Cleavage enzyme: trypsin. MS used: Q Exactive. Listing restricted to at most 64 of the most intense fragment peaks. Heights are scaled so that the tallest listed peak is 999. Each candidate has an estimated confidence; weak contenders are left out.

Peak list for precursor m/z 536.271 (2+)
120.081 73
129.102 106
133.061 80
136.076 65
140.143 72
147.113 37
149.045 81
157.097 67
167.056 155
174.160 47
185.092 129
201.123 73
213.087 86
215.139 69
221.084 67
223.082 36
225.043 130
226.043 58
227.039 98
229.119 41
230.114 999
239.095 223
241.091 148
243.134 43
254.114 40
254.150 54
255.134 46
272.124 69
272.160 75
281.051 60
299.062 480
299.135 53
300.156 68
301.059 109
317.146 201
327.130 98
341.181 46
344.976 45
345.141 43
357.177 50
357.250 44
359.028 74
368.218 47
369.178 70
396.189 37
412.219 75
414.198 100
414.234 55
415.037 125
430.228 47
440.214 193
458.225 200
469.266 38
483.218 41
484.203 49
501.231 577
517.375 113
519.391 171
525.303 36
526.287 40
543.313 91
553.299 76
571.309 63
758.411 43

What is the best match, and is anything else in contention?
ADLTGISPSPN (firm)

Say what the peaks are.
mz,ion
133.061,y1
157.097,int. SP-CO
185.092,int. SP
201.123,int. IS
213.087,y2-NH3
215.139,int. LT
229.119,int. DL
230.114,y2
254.114,int. SPS-H2O
272.124,int. SPS
272.160,a3
299.135,y3-H2O
300.156,b3
317.146,y3
369.178,int. SPSP
396.189,y4-H2O
414.198,y4
430.228,a5
440.214,b5-H2O
458.225,b5
483.218,y5-H2O
484.203,y5-NH3
501.231,y5
543.313,a6
553.299,b6-H2O
571.309,b6

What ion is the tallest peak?
At m/z 230.114 the ion is y2, which denotes the last 2 residues (PN), charge 1+.

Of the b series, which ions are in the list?
b3, b5 and b6.

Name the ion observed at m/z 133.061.
The m/z 133.061 peak is y1, meaning the last residue (N), charge 1+.